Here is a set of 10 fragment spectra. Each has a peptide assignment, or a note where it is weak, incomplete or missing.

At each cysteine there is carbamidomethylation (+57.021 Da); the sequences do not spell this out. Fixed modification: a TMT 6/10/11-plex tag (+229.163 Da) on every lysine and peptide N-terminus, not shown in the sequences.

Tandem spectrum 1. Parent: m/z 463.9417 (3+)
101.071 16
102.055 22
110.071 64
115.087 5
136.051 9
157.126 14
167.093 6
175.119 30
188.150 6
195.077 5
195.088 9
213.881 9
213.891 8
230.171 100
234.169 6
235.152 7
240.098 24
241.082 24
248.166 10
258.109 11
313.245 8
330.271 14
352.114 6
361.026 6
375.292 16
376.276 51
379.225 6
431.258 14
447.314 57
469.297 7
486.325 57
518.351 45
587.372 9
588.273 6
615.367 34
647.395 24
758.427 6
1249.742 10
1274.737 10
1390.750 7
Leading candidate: LGSQAGEAAK
Certainty: 0.90
Calculated monoisotopic mass: 1388.8029 Da | Error: +0.2 ppm | Protein: Transcription factor HES-1 (HES1, Q14469) | Protein's organism: Homo sapiens | Observed mass: 1388.803 Da
Peak annotations:
376.276 y1
447.314 y2
518.351 y3
647.395 y4
615.367 b4
758.427 y6-NH3
379.225 y6-H2O^2+
469.297 b3-H2O
587.372 a4
240.098 int AGE-H2O
258.109 int AGE
101.071 immonium Q
102.055 immonium E
230.171 cleaved tag

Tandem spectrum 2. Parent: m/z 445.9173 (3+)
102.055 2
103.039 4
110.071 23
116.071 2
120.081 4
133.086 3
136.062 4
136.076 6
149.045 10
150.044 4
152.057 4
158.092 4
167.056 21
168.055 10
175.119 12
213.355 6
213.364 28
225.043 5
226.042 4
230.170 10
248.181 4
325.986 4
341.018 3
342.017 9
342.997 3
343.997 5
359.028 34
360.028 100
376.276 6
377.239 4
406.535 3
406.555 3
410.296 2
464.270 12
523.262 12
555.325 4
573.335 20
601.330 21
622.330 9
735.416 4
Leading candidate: FSHLVGYGAR
Certainty: 0.90
Calculated monoisotopic mass: 1334.7298 Da | Error: +0.2 ppm | Protein: Mitochondrial intermediate peptidase (MIPEP, Q99797) | Protein's organism: Homo sapiens | Observed mass: 1334.730 Da
Peak annotations:
175.119 y1
523.262 y5
622.330 y6
735.416 y7
377.239 b1
464.270 b2
601.330 b3
158.092 y1-NH3
573.335 a3
110.071 immonium H
120.081 immonium F
136.076 immonium Y
230.170 cleaved tag

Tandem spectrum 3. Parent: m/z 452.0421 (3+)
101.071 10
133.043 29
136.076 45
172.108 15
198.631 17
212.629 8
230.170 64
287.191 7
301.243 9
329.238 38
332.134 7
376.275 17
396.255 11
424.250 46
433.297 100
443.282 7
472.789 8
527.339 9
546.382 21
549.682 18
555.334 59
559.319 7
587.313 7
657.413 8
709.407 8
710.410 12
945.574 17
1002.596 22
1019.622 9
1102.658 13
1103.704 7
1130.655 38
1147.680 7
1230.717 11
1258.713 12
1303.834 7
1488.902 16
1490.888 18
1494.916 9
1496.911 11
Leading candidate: unknown
Observed mass: 1353.104 Da

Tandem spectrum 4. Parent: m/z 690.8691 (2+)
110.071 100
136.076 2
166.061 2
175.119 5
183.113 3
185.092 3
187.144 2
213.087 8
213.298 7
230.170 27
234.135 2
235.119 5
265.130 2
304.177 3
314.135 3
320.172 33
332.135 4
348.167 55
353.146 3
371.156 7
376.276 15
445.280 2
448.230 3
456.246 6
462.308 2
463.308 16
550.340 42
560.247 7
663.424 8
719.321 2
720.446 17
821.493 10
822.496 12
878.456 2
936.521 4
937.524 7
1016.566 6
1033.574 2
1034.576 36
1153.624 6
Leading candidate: unknown
Observed mass: 1379.724 Da

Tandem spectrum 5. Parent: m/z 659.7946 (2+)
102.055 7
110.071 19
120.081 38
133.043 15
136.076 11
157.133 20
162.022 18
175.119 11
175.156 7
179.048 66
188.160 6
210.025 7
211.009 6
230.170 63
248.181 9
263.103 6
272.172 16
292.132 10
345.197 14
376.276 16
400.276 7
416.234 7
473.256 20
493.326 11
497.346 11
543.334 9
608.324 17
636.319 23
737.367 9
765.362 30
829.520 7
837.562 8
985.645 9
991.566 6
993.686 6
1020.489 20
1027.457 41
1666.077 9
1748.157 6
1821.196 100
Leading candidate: unassigned
Observed mass: 1317.575 Da

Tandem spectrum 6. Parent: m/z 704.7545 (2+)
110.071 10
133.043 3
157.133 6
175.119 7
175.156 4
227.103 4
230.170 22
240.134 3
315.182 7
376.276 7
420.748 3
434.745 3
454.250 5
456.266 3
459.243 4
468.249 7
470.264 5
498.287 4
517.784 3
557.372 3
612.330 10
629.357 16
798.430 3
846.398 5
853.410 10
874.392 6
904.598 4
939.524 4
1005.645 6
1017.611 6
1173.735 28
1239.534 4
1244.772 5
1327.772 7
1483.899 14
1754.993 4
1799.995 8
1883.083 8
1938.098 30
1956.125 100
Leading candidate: unassigned
Observed mass: 1407.494 Da

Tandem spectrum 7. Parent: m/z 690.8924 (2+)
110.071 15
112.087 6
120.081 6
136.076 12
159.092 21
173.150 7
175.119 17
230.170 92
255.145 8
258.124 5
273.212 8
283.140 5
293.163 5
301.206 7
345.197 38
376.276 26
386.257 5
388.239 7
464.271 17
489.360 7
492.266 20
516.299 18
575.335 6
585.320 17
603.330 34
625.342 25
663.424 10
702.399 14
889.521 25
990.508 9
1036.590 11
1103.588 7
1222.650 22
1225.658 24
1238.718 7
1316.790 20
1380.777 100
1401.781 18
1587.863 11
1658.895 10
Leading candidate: DFPESSLK
Certainty: 0.80
Observed mass: 1379.770 Da
Peak annotations:
376.276 y1
489.360 y2
663.424 y4
889.521 y6
1036.590 y7
345.197 b1
492.266 b2
464.271 a2
1380.777 p
120.081 immonium F
230.170 cleaved tag

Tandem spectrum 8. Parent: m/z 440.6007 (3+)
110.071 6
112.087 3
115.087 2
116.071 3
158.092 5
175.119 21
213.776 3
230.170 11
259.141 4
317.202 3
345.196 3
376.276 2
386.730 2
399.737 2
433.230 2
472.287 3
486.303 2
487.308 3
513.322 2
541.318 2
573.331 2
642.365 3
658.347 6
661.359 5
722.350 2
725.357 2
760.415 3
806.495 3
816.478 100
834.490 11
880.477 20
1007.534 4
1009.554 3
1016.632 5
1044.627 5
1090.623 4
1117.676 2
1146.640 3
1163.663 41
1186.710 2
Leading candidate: SCKPLTR
Certainty: 0.60
Observed mass: 1318.780 Da
Peak annotations:
175.119 y1
486.303 y4
317.202 b1
834.490 b3
1044.627 b5
158.092 y1-NH3
259.141 y2-NH3
816.478 b3-H2O
806.495 a3
1016.632 a5
112.087 immonium R-NH3
230.170 cleaved tag

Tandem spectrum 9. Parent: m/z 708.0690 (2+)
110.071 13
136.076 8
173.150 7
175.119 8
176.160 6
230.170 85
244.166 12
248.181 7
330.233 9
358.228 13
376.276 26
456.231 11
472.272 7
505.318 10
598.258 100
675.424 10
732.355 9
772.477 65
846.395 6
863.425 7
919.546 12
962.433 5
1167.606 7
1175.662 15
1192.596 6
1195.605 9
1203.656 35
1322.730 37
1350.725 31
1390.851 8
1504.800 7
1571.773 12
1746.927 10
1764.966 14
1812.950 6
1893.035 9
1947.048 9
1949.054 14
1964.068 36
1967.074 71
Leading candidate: unassigned
Observed mass: 1414.123 Da

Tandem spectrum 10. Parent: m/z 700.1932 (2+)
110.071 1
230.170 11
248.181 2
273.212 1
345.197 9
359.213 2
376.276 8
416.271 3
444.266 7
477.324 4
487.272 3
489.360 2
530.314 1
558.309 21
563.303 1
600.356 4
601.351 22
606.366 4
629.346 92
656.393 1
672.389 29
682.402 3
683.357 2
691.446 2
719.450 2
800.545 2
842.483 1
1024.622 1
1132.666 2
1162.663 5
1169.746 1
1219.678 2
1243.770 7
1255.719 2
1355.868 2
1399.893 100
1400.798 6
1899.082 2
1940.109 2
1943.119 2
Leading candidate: no reliable match
Observed mass: 1398.372 Da

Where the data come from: Sample source (organism): Homo sapiens. The protease here was trypsin. Spectrometer: Q Exactive HF-X. Fragments with a clear isotope pattern were recalculated as singly charged ions.